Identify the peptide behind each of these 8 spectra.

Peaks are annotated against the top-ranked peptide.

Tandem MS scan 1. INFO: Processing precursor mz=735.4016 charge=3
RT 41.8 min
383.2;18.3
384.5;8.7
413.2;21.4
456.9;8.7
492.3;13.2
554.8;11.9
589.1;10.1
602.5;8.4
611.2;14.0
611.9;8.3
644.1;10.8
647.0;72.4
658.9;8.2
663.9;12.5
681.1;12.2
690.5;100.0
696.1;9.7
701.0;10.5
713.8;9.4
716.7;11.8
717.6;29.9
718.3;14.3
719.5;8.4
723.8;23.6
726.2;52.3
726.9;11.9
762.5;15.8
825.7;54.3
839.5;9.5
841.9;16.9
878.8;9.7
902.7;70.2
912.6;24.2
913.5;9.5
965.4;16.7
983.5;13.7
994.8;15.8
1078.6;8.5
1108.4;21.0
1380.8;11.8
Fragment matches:
b15²⁺	690.5
b14²⁺	647.0
y19-H2O²⁺	902.7
y8	825.7
y9	912.6
y8²⁺	413.2
b12	1108.4
b4	383.2
b13²⁺	611.2
y10	983.5
y10²⁺	492.3
y13²⁺	663.9
b12²⁺	554.8
y9+i	913.5
y9²⁺	456.9
b13-H2O²⁺	602.5
Candidate: TPALPVNGGATELASPPQGSVLK
Assignment confidence: fairly high, 90%
PTMs: none; Calculated mass: 2203.1848 Da; Matched intensity: 58%

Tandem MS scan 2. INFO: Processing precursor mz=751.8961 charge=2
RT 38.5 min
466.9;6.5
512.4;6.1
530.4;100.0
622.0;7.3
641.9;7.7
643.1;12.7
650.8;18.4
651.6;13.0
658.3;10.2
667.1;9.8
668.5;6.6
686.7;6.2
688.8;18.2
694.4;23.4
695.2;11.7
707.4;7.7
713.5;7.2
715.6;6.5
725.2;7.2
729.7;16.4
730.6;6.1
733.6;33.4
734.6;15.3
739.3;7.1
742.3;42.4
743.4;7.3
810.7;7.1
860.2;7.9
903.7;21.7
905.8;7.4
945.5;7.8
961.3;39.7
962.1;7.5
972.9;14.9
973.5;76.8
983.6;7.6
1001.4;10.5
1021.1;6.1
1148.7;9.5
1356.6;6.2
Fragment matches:
y5	530.4
b9	973.5
y6	643.1
y9	1001.4
y12²⁺	667.1
y10	1148.7
b8	860.2
a9	945.5
y13-H2O²⁺	707.4
y9-H2O	983.6
b13	1356.6
y5-H2O	512.4
Candidate: AVIAFDQDIPASQK
Assignment confidence: fairly high, 90%
PTMs: none; Calculated mass: 1501.7777 Da; Matched intensity: 41%

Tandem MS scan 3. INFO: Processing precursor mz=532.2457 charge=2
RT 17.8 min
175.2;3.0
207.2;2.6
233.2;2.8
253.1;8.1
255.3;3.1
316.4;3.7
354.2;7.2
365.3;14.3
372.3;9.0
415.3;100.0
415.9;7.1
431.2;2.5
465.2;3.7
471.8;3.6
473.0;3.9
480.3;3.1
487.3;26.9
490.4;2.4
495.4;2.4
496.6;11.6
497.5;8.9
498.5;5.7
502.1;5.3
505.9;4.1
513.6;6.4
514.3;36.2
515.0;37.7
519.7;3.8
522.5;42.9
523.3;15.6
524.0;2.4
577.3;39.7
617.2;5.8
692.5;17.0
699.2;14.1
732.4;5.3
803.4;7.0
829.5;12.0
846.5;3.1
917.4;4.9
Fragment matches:
y7²⁺	415.3
y5	577.3
b4	487.3
y6	692.5
parent-H2O²⁺	523.3
y3	365.3
b6	699.2
y7	829.5
y8²⁺	496.6
b3	372.3
b3-H2O	354.2
b8	917.4
b7	846.5
y4	480.3
a2	207.2
Candidate: AYHDPDFAK
Assignment confidence: high, 99%
PTMs: none; Calculated mass: 1062.4771 Da; Matched intensity: 56%

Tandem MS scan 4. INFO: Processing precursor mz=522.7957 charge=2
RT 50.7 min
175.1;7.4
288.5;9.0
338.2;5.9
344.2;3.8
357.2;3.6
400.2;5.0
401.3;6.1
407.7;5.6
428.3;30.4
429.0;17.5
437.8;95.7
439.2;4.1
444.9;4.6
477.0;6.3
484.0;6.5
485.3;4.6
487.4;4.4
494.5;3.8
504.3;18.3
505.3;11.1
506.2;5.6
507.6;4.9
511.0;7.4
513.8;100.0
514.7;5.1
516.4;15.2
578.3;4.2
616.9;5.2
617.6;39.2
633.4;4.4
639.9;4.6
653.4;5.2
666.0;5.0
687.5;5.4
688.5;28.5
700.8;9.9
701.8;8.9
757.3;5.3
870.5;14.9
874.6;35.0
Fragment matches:
parent-H2O²⁺	513.8
y7²⁺	437.8
y5	617.6
y7	874.6
b4	428.3
y6	688.5
y7-H2O²⁺	429.0
y4	516.4
b8	870.5
y1	175.1
y3	401.3
b7	757.3
y8²⁺	494.5
b3	357.2
Candidate: GIWATDLLR
Assignment confidence: high, 99%
PTMs: none; Calculated mass: 1043.5764 Da; Matched intensity: 71%

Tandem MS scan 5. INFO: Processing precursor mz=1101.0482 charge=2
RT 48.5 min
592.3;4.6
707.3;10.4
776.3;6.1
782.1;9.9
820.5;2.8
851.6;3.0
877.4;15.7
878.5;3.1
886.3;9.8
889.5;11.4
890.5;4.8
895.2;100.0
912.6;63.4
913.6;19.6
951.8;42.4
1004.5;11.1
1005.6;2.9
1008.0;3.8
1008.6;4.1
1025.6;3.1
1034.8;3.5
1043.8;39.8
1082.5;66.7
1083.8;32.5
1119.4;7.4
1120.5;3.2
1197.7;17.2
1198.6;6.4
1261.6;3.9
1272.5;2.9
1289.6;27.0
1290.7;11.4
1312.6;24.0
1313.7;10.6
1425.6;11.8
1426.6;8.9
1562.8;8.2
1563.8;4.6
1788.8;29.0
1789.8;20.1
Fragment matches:
y15²⁺	895.2
y9	1082.5
y7	912.6
y16²⁺	951.8
y18²⁺	1043.8
y15	1788.8
b12	1289.6
y11	1312.6
y15+i	1789.8
y7+i	913.6
y10	1197.7
y12	1425.6
b12+i	1290.7
b8	889.5
b9	1004.5
y11+i	1313.7
y13²⁺	782.1
y12+i	1426.6
y13	1562.8
b10	1119.4
y10+i	1198.6
b7	776.3
b8+i	890.5
y13+i	1563.8
a12	1261.6
y17²⁺	1008.0
b10+i	1120.5
y8	1025.6
b12-NH3	1272.5
b9+i	1005.6
Candidate: DAILPEHIDDGLPSQYVYR
Assignment confidence: high, 99%
PTMs: none; Calculated mass: 2200.0800 Da; Matched intensity: 87%

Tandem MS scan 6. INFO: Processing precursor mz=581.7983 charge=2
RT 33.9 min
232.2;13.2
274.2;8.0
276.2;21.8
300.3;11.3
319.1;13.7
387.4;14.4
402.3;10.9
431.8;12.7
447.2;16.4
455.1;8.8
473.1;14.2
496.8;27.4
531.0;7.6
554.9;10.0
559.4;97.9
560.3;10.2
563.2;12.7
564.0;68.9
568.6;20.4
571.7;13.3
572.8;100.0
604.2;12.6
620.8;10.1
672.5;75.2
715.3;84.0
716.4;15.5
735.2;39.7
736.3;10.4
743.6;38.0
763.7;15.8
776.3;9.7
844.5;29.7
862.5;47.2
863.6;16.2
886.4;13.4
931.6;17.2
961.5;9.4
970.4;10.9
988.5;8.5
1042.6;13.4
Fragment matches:
parent-H2O²⁺	572.8
y5	559.4
y6	672.5
y7	743.6
y8	844.5
y3	387.4
b5-H2O or y9²⁺	473.1
b3	319.1
b6	604.2
b4-H2O	402.3
b10-H2O	970.4
y5+i	560.3
b8	776.3
b10	988.5
y2	274.2
Candidate: C[Carbamidomethyl]GTTALGDLVR
Assignment confidence: high, 99%
PTMs: carbamidomethylation on C1; Calculated mass: 1161.5812 Da; Matched intensity: 46%; Protein's organism: Verticillium longisporum

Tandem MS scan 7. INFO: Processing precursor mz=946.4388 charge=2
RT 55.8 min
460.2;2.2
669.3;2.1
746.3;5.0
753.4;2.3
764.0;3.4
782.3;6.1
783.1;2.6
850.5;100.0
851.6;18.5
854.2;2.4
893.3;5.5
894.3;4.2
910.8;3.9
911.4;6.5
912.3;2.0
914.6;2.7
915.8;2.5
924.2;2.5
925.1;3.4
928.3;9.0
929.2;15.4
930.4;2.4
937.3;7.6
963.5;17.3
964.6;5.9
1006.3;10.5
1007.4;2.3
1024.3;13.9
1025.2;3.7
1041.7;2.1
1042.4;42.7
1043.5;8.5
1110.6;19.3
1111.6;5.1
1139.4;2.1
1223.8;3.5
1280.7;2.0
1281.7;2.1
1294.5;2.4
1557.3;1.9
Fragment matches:
y8	850.5
b9	1042.4
y10	1110.6
y8+i	851.6
y9	963.5
b8	929.2
b9-H2O	1024.3
b9+i	1043.5
b8-H2O	911.4
b7	782.3
y9+i	964.6
b9-H2O+i	1025.2
y11	1223.8
b7+i	783.1
b8+i	930.4
y7	753.4
b10	1139.4
b6	669.3
b8-H2O+i	912.3
Candidate: STM[Oxidation]FDALFIPGGEESFK
Assignment confidence: fairly high, 90%
PTMs: oxidation on M3; Calculated mass: 1890.8710 Da; Matched intensity: 77%

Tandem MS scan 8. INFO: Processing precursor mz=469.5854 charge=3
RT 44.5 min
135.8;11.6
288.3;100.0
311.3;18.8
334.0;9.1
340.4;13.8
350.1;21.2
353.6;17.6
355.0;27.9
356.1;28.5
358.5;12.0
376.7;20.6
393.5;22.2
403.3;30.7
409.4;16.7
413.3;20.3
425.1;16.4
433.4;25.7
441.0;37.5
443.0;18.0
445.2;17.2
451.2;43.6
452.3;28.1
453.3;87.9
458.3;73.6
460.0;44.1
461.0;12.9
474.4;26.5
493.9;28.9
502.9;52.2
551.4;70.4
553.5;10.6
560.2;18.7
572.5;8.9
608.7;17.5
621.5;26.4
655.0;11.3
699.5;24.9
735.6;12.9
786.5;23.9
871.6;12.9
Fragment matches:
y2	288.3
b8-H2O²⁺	458.3
b10-H2O²⁺	551.4
b9²⁺	502.9
y3	403.3
b9-H2O²⁺	493.9
y6²⁺	355.0
y4	474.4
y5	621.5
b6	699.5
b7	786.5
y5²⁺	311.3
y7	871.6
Candidate: ATHLLYSFADIR
Assignment confidence: high, 99%
PTMs: none; Calculated mass: 1405.7354 Da; Matched intensity: 46%

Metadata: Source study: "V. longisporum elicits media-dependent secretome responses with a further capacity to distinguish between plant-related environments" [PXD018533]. Species: Verticillium longisporum. Sample details: strain: Vl43; material: culture supernatant (exoproteome); medium: simulated xylem medium; time: 4 days in test medium after 4 days pre-culture. Digest: trypsin. Data were collected with CID fragmentation on LTQ Orbitrap Velos. Fragment masses are of low resolution, good to about 0.5 m/z.